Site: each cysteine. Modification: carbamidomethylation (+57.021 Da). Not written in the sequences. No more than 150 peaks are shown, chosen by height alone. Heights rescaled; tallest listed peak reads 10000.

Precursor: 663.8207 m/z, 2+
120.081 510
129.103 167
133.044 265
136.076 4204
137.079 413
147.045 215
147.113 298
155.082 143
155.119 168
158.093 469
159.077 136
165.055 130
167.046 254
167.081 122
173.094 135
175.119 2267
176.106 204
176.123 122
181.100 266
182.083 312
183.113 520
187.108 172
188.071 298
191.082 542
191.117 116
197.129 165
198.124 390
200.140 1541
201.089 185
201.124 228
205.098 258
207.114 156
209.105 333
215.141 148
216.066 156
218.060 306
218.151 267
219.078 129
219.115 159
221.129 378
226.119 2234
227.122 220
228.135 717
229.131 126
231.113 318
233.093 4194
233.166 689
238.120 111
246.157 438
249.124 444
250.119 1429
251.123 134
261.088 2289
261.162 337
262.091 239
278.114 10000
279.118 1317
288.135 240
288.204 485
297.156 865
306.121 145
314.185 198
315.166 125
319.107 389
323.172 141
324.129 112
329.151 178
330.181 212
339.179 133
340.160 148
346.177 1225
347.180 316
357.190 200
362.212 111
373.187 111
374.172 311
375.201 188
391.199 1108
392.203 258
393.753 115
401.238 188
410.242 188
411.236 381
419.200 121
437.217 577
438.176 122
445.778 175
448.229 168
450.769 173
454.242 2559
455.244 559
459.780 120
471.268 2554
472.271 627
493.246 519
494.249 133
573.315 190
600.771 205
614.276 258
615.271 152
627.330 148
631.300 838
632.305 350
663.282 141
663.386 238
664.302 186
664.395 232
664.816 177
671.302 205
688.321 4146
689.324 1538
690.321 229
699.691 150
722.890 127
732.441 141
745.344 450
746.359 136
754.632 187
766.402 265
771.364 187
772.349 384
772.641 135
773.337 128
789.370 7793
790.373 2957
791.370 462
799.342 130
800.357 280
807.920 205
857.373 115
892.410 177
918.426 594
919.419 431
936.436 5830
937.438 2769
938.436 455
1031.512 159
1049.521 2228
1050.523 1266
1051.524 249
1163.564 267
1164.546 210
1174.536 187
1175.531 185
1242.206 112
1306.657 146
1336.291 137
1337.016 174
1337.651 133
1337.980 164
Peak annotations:
175.12	y1+
246.16	y2+
471.27	y4+
631.30	y5+
688.32	y6+
789.37	y7+
936.44	y8+
1049.52	y9+
1163.56	y10+
278.11	b2+
391.20	b3+
158.09	y1-NH3+
229.13	y2-NH3+
357.19	y3-NH3+
454.24	y4-NH3+
614.28	y5-NH3+
771.36	y7-H2O+
772.35	y7-NH3+
918.43	y8-H2O+
1031.51	y9-H2O+
261.09	b2-NH3+
373.19	b3-H2O+
374.17	b3-NH3+
250.12	a2+
159.08	internal TG
198.12	internal PQ-CO
200.14	internal NL-CO
218.06	internal GC
221.13	internal FT-CO
226.12	internal PQ
228.14	internal NL
231.11	internal FT-H2O
233.17	internal LF-CO
249.12	internal FT
261.16	internal LF
297.16	internal PQA
319.11	internal TGC
375.20	internal NLF
120.08	imm F
133.04	imm C(cam)
136.08	imm Y
137.08	imm Y isotope
176.12	y1+ isotope
227.12	internal PQ isotope
251.12	a2+ isotope
262.09	b2-NH3+ isotope
279.12	b2+ isotope
392.20	b3+ isotope
455.24	y4-NH3+ isotope
472.27	y4+ isotope
632.31	y5+ isotope
689.32	y6+ isotope
690.32	y6+ 2nd isotope
790.37	y7+ isotope
791.37	y7+ 2nd isotope
937.44	y8+ isotope
938.44	y8+ 2nd isotope
1050.52	y9+ isotope
1051.52	y9+ 2nd isotope
Best hit: YNLFTGCPQAR (confidence 0.99)
Modifications: only the fixed ones; Chemical formula: C58H87N17O17S; Monoisotopic mass: 1325.6187 Da; Share of listed intensity explained: 76%; Backbone bonds with an ion: 9 of 10; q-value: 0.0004; From protein: T-complex protein 1 subunit eta (MGAL_10B032682, A0A8B6BET1); Position in protein: 364-374; Species: Mytilus galloprovincialis; Order taken from the database: P8-Q9

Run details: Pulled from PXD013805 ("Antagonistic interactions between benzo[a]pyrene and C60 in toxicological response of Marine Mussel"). Taxonomy: Mytilus galloprovincialis. Sample details: material: digestive gland. Protease used: trypsin. Instrument for these spectra: LTQ Orbitrap Velos.